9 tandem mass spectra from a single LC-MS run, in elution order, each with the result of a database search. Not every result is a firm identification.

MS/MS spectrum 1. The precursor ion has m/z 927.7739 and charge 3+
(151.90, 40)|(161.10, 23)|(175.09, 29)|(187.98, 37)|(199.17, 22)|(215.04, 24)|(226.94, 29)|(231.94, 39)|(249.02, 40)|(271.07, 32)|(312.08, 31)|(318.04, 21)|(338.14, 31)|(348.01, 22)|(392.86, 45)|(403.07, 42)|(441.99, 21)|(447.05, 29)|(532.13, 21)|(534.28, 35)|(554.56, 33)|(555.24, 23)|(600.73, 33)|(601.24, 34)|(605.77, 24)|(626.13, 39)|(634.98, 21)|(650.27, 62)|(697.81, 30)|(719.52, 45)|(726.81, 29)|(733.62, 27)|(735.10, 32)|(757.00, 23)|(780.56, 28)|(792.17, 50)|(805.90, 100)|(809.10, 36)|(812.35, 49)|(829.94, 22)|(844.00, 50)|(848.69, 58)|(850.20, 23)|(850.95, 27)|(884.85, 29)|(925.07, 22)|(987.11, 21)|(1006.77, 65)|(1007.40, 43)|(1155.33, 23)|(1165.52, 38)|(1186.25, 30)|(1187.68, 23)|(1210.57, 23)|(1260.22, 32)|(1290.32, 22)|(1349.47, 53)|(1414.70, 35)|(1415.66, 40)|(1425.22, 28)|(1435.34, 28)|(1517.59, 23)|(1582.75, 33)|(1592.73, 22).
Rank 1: unassigned

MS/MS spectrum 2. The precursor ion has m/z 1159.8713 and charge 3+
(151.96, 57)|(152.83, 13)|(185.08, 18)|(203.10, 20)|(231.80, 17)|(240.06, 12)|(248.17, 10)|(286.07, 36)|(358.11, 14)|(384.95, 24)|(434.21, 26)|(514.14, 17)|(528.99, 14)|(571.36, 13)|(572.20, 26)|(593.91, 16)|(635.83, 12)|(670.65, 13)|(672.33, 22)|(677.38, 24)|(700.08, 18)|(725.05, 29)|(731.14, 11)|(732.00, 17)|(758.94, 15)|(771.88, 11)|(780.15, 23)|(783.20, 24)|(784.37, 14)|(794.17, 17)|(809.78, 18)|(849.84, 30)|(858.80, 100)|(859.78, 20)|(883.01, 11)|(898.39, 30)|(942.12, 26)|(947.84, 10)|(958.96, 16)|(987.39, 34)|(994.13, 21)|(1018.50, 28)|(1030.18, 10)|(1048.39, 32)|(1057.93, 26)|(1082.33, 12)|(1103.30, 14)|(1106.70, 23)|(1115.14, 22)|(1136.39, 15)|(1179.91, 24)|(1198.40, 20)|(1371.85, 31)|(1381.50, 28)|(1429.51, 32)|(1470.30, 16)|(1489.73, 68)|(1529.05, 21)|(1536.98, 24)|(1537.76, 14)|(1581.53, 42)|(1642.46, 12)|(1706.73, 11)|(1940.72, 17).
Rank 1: TTDSPQEDTQESGQEGAPESAQEKYIVPGLER via the M+1 peak (85%)
Mods: none
Explained intensity: 23%
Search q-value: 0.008
Order taken from the database: D3-S4, P5-Q10, E11-Q14, E15-A17, P18-E19, S20-V27, P28-R32
Fragment matches: b(2)-H2O = 185.08, b(2) = 203.10, y(5)^2 or y(2)-H2O = 286.07, y(5) = 571.36, y(15)^2 = 858.80, y(18)^2 = 987.39, b(10) = 1103.30, y(13) = 1489.73, y(28)^2 = 1536.98

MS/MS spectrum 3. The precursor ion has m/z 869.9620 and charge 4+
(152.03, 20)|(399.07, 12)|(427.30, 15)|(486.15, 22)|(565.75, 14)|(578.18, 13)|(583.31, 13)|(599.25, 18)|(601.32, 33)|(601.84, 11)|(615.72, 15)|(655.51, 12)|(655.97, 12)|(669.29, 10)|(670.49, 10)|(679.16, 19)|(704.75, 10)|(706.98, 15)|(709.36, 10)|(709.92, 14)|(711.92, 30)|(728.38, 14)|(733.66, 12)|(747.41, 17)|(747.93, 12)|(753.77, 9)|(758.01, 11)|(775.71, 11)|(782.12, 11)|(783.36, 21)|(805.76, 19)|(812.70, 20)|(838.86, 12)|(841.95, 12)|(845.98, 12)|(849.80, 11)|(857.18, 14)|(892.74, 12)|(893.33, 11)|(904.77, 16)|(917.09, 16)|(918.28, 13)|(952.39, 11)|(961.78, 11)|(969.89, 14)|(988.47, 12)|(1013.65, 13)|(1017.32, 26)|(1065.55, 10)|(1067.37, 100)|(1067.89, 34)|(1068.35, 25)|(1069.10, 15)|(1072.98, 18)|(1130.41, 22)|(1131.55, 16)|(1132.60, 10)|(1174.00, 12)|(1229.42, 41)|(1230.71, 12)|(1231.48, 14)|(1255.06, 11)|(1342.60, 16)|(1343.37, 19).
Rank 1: LDNETKTASGIVIPDNAAEKPDQGEVLAIGPGKK via the M+1 peak (85%)
Mods: none
Explained intensity: 29%
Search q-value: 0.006
Order taken from the database: L1-G10, P14-K20, P21-V26, L27-A28, G30-K34
Fragment matches: y(5) = 486.15, b(11)^2 = 565.75, y(6) = 599.25, y(14)^2 = 704.75, y(8) = 783.36, b(10) = 1017.32, y(21)^2 = 1067.37, b(11) = 1130.41, b(11) iso1 = 1131.55, y(23)^2 = 1174.00, b(12) = 1229.42, b(13) = 1342.60

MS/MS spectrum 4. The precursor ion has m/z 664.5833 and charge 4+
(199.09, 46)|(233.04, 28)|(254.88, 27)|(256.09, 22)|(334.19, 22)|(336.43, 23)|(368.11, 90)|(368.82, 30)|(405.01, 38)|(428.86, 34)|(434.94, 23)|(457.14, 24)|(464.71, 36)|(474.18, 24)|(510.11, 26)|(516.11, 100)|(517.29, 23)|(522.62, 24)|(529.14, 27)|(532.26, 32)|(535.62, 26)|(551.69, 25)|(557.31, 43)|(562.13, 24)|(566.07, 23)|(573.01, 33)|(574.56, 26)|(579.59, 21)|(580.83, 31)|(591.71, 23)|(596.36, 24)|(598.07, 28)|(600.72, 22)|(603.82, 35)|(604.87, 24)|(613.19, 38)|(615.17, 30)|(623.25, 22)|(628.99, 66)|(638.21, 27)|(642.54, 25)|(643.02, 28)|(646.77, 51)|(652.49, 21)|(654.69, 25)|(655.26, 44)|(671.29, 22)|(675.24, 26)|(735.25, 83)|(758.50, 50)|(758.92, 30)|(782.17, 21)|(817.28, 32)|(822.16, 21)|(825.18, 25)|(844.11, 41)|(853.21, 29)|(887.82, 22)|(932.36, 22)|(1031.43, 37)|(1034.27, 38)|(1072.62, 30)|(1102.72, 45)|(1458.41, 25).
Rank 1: SDKLIIFDTTLRDGEQSPGASM(ox)TR via the M+1 peak (90%)
Mods: oxidation on M22
Explained intensity: 20%
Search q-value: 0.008
Order taken from the database: S1-I5, I6-F7, T9-Q16, G19-A20, S21-R24
Fragment matches: y(7)^2 = 368.11, y(4) = 510.11, a(5) = 529.14, b(5) = 557.31, y(17)^3 = 613.19, y(6) = 638.21, y(7) = 735.25, b(7) = 817.28, y(8) = 822.16, b(8) = 932.36

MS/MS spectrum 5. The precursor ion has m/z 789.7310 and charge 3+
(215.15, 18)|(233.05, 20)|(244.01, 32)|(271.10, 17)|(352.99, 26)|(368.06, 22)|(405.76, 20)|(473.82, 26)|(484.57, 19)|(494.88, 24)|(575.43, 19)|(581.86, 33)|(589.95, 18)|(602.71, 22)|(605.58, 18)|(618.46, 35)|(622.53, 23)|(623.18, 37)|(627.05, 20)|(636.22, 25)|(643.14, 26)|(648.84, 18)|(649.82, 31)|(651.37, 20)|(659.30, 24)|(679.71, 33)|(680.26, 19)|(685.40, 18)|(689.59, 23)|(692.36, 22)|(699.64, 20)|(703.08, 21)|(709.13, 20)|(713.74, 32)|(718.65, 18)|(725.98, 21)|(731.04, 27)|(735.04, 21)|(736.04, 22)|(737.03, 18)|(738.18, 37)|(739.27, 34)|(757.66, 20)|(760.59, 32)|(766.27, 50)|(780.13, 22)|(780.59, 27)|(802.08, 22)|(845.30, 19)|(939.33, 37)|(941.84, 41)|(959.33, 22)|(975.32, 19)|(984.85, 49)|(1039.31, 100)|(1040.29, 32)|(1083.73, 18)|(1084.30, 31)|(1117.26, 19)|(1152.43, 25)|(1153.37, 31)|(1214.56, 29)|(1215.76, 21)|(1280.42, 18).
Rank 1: VANVKGEQIFQIGSESFNNER via the M+1 peak (65%)
Fragment matches: b(7)-H2O = 680.26, y(6) = 766.27, b(9) = 939.33, y(9) = 1039.31, y(9) iso1 = 1040.29, y(10) = 1152.43, b(11) = 1214.56, y(11) = 1280.42

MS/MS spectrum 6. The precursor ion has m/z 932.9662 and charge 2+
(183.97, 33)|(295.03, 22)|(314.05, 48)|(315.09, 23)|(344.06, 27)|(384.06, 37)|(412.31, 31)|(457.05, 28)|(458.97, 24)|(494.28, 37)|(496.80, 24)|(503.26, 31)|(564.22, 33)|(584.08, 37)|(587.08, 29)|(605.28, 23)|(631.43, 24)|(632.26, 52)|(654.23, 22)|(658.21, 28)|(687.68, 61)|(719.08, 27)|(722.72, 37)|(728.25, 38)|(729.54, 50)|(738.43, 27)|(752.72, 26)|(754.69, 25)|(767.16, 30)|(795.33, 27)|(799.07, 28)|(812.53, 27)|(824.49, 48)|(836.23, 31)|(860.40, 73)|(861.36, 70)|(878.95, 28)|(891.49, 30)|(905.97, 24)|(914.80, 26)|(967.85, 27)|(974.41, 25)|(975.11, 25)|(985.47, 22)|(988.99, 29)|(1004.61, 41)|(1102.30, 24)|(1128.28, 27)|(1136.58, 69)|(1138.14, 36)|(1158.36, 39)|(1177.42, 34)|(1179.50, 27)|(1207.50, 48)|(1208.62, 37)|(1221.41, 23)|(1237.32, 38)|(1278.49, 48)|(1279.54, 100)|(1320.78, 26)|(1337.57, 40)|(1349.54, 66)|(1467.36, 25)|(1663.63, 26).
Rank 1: SDPSQAAAYLGTAQGALSR via the M+1 peak (90%)
Mods: none
Explained intensity: 22%
Order taken from the database: S1-Q5, G11-A13, G15-R19
Fragment matches: y(5) = 503.26, y(6) = 631.43, b(8) = 728.25, y(9) = 860.40, b(9) = 891.49, b(10) = 1004.61, y(11) = 1136.58, y(12) = 1207.50, y(12) iso1 = 1208.62, y(13) = 1278.49, y(14) = 1349.54

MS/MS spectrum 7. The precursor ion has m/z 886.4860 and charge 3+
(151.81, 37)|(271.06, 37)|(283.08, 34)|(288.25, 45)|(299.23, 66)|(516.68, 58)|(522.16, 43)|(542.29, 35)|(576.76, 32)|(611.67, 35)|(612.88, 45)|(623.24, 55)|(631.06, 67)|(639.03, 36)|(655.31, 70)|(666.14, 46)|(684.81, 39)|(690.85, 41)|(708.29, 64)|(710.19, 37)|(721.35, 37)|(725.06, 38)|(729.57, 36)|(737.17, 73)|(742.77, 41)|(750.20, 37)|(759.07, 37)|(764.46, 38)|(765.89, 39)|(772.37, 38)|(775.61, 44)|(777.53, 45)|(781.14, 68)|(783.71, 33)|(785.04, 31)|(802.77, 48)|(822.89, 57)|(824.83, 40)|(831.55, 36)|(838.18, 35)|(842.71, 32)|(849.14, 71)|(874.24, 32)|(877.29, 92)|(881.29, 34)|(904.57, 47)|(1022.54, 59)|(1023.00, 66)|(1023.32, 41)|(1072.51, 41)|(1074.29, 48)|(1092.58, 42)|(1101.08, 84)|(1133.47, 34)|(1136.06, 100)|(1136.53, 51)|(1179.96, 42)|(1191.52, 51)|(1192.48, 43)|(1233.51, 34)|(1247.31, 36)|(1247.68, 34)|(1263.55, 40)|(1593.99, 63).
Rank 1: IGQSAGVTGPVAGSVKEQIAGAQVYLR via the M+1 peak (65%)
Fragment matches: a(3) = 271.06, y(2) = 288.25, b(3) = 299.23, y(8) = 877.29, y(20)^2 = 1023.00, y(21)^2 = 1072.51, y(22)^2 = 1101.08, y(23)^2 = 1136.06, y(24)^2 = 1179.96, y(11) = 1247.68

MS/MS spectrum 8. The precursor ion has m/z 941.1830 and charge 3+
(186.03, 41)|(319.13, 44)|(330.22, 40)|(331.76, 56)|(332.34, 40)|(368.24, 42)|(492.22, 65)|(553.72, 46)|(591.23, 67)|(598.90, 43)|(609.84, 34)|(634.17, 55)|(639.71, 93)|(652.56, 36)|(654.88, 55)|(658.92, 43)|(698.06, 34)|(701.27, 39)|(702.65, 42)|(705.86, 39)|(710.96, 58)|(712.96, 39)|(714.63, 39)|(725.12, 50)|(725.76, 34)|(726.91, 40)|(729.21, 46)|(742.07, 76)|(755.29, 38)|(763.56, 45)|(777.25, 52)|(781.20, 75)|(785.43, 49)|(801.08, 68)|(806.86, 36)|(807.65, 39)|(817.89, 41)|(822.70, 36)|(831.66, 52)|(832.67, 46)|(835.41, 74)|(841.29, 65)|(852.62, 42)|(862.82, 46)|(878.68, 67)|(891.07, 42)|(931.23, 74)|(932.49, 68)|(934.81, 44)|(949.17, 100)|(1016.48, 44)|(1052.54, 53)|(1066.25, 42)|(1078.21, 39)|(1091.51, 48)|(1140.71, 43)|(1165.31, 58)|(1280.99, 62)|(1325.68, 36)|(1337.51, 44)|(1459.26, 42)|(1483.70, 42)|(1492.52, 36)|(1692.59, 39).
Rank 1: unassigned

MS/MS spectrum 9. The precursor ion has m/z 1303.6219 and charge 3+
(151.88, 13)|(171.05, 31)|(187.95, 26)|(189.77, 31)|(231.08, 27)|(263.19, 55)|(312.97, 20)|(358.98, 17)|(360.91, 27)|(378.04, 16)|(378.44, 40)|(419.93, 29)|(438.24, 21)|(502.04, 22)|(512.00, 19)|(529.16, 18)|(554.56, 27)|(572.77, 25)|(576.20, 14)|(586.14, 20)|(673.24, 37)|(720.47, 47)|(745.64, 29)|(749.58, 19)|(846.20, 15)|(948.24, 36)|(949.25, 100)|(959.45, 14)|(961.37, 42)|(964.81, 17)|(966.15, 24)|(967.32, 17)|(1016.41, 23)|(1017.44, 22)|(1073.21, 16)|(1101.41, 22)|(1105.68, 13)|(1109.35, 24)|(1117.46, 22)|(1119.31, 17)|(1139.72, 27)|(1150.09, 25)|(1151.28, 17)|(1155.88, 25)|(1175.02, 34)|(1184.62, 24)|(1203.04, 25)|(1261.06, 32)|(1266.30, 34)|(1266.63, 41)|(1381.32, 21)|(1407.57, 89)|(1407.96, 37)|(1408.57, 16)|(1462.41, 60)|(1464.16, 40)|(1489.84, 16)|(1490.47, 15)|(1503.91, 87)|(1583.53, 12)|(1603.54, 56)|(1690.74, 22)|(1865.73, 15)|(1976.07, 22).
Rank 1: VVEFNDYVQPNAALDAGDLDANSFQHQPYLDSQVK via the M+1 peak (85%)
Mods: none
Explained intensity: 28%
Order taken from the database: V1-Q9, P10-A12, A13-L14, A16-L19, D20-A21, N22-S23, F24-Q27, P28-L30, Q33-K35
Fragment matches: a(2) = 171.05, y(3)^2 = 187.95, y(4)^2 = 231.08, y(5) = 576.20, y(12)^2 = 745.64, y(14)^2 = 846.20, y(8) = 949.25, b(19)^2 = 1016.41, b(21)^2 = 1109.35, y(20)^2 = 1117.46, y(21)^2 = 1175.02, y(23)^2 = 1266.63, y(26)^2 = 1407.57, y(12) = 1489.84, y(14) = 1690.74

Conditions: The origin of the sample is Cupriavidus necator H16. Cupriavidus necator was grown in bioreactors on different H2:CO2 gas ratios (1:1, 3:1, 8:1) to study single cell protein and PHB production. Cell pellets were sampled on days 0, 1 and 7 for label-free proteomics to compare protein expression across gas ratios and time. Sample conditions: strain: H16 (ATCC 17699); material: cell pellet; medium: defined minimal medium DSM 55 modified. The sample was digested using trypsin. Recorded on Orbitrap Fusion Lumos. Low-resolution MS/MS; allow 0.5 m/z on fragment masses.